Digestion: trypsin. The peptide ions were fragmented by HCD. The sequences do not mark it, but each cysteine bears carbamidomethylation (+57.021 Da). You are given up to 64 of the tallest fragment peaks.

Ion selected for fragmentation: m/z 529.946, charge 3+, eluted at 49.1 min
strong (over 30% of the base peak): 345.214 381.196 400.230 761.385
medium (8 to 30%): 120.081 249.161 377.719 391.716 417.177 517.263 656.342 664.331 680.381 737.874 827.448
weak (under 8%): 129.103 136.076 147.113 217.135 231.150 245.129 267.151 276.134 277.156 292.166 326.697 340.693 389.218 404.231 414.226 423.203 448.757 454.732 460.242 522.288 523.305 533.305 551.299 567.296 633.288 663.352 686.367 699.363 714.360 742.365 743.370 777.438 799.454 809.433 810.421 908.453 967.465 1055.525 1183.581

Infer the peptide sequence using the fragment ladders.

The 3+ precursor ion, m/z 529.946, has neutral mass 1586.816 Da.

y ions in order from the C-terminus, measured from water plus a proton (19.018):
y1 147.113: +128.095 = K
y3 345.214: +198.101 = tentatively P + T, order unknown
y4 460.242: +115.028 = D
y5 517.263: +57.021 = G
y6 664.331: +147.068 = F
y7 761.385: +97.054 = P
y8 908.453: +147.068 = F
y9 1055.525: +147.072 = F
y10 1183.581: +128.056 = Q
From the final y ion to the whole peptide (MH+): 404.24 = unidentified residues

b ions: N-terminus first, starting mass one proton (1.007):
b2 277.156: +276.149 = tentatively L/I + Y, order unknown
b4 533.305: +256.149 = tentatively K + Q, order unknown
b5 680.381: +147.076 = F
b6 827.448: +147.067 = F

Given the precursor mass, the b ion at 277.156 and the y ion at 1183.581 break bonds that are 128.09 apart: K

Together the steps give {276.149}KQFFPFGD{198.101}K, with each open stretch written as its mass.

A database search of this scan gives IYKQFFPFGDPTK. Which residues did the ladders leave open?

IY accounts for the 276.149 gap (calc. 276.147).
PT accounts for the 198.101 gap (calc. 198.100).
Peptide mass: 1586.813 Da (calculated).

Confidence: 0.99
Peak assignments: {"imm F": 120.081, "y1-H2O": 129.103, "imm Y": 136.076, "y1": 147.113, "internal FP-CO": 217.135, "internal FP": 245.129, "a2": 249.161, "internal QF": 276.134, "b2": 277.156, "internal YK": 292.166, "b5^2": 340.693, "y3": 345.214, "y7^2": 381.196, "internal KQF": 404.231, "b6^2": 414.226, "internal PFGD": 417.177, "internal QFF": 423.203, "y8^2": 454.732, "y4": 460.242, "y5": 517.263, "b4": 533.305, "internal KQFF": 551.299, "internal YKQF": 567.296, "y11^2": 656.342, "b5-NH3": 663.352, "y6": 664.331, "b5": 680.381, "y12^2": 737.874, "y7-H2O": 743.370, "y7": 761.385, "a6": 799.454, "b6-H2O": 809.433, "b6-NH3": 810.421, "b6": 827.448, "y8": 908.453, "y9": 1055.525, "y10": 1183.581}